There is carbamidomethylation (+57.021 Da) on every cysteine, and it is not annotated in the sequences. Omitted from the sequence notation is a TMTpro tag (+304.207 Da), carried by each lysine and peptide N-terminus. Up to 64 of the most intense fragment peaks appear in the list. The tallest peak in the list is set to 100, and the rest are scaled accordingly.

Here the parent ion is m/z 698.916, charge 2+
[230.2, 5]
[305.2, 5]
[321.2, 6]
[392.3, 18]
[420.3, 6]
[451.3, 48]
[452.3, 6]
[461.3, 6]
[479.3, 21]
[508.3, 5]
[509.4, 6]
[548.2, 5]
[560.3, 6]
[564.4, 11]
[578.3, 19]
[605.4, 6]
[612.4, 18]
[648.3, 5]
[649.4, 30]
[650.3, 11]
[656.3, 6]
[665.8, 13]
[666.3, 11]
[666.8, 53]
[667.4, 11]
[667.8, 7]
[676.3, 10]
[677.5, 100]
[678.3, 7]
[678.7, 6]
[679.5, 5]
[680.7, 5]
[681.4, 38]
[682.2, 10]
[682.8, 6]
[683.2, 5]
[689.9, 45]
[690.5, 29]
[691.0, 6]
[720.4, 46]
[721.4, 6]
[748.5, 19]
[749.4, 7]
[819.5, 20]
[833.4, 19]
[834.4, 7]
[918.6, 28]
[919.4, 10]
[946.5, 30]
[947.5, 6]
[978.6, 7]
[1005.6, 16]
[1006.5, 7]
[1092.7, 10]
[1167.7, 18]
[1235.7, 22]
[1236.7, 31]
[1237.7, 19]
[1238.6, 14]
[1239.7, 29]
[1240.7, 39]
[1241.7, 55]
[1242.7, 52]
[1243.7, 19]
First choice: SSVAAPEK (firm, 99%)
Molecular formula: C49[13C]14H107N11[15N]4O19
Matched intensity: 43%
Cleavages seen: 6 of 7
Protein match: Protein SCAF11 (SCAF11, Q99590)
Organism: Homo sapiens
Precursor neutral mass: 1395.817 Da
Order not shown by the fragments: P6-E7
Fragment annotation: y3 +PEK 677.5 | y4 +A 748.5 | y5 +A 819.5 | y6 +V 918.6 | y7 +S 1005.6 | b1 +S 392.3 | b2 +S 479.3 | b3 +V 578.3 | b4 +A 649.4 | b5 +A 720.4 | b7 +PE 946.5 | b2-H2O 461.3 | b3-H2O 560.3 | y1 or a2 451.3 | prec-H2O²⁺ 689.9 | b4+i 650.3 | b5+i 721.4 | y4+i 749.4 | y6+i 919.4 | b7+i 947.5 | y7+i 1006.5

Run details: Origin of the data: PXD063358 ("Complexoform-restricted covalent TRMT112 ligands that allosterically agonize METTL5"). In terms of species, the sample is from Homo sapiens. Sample details: strain: Ramos; material: cells; extract: streptavidin enrichment of probe-labelled proteins (protein-directed ABPP); method: TMT multiplex, MS3, Orbitrap; multiplexed conditions: DMSO or competitors FWG-1A, FWG-1B, FWG-2A, FWG-2B (50 µM, 3 h) followed by alkyne probes FWG-3A, FWG-3B, FWG-4A, FWG-4B (10 µM, 1 h); fraction: 06. Peptides were produced with trypsin as the protease. Precursors were fragmented using CID. Fragments were measured at unit resolution, so match them within 0.5 m/z.